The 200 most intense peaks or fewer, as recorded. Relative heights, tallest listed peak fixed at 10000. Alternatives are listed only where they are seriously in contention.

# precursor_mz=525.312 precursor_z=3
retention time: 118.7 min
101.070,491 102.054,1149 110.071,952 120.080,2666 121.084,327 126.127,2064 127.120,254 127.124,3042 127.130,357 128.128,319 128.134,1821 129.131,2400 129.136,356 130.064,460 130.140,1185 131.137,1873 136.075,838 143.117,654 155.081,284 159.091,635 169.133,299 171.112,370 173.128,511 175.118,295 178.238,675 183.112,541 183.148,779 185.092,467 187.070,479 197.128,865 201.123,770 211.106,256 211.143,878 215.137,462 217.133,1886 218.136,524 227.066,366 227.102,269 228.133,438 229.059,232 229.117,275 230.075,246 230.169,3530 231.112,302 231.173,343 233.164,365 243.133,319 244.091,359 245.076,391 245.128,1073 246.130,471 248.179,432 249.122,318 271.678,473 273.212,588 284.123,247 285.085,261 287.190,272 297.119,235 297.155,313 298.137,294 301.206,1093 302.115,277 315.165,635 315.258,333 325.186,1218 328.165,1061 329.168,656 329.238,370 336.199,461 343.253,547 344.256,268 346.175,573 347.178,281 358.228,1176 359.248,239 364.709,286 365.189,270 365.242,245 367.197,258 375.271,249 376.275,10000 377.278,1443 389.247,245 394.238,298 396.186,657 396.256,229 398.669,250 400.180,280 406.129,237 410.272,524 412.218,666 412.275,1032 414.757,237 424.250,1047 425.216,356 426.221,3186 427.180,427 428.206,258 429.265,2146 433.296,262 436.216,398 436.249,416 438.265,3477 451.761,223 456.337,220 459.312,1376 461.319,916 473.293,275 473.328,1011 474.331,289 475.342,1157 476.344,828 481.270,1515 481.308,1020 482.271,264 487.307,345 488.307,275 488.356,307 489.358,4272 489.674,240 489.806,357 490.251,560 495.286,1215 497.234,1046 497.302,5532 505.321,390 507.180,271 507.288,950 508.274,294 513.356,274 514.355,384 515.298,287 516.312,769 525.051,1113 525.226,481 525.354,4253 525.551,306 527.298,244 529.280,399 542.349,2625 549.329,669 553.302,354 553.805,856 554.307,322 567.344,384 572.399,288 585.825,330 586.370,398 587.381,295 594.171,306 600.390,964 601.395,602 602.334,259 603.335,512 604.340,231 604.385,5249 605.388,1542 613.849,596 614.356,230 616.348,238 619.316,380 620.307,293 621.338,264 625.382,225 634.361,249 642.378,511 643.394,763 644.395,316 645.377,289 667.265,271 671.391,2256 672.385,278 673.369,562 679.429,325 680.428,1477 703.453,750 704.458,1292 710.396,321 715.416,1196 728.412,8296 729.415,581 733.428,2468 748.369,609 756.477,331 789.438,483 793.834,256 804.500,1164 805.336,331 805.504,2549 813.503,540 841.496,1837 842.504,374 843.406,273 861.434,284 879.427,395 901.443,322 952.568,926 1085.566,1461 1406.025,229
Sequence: [TMT6plex]-QALEGLEDLK[TMT6plex], 99%
Modifications: a TMT 6/10/11-plex tag on the N-terminus and a TMT 6/10/11-plex tag on K10; Molecular formula: C64[13C]8H122N14[15N]2O22; Monoisotopic mass: 1572.9129 Da; Share of listed intensity explained: 41%; Cleavages seen: 9 of 9; Precursor neutral mass: 1572.914 Da; Order taken from the database: none
What each peak is:
- imm(Q), 101.070
- imm(E), 102.054
- tag reporter, 126.127
- tag reporter, 127.120
- tag reporter, 127.124
- tag reporter, 127.130
- tag reporter, 128.128
- tag reporter, 128.134
- tag reporter, 129.131
- tag reporter, 129.136
- tag reporter, 130.140
- tag reporter, 131.137
- tag ion, 230.169
- tag ion 13C, 231.173
- b1, 358.228
- y1-NH3, 359.248
- y1, 376.275
- y1 13C, 377.278
- y5-H2O++, 414.757
- b2, 429.265
- y2, 489.358
- y7-NH3++, 508.274
- a3, 514.355
- b3, 542.349
- y3-H2O, 586.370
- y3, 604.385
- y3 13C, 605.388
- a4, 643.394
- a4 13C, 644.395
- b4, 671.391
- b5-H2O, 710.396
- y4-H2O, 715.416
- b5, 728.412
- b5 13C, 729.415
- y4, 733.428
- a6, 813.503
- b6, 841.496
- b6 13C, 842.504
- b8, 1085.566

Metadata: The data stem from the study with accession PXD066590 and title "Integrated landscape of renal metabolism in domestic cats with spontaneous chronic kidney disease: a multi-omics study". Sample: Felis catus. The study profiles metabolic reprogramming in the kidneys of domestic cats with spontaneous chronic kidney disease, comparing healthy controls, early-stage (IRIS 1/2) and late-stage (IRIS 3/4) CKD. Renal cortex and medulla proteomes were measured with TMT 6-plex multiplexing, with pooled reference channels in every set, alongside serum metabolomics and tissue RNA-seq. Experimental condition: material: kidney cortex. Peptides were produced with trypsin as the protease. What were the spectra measured on? Orbitrap Fusion Lumos.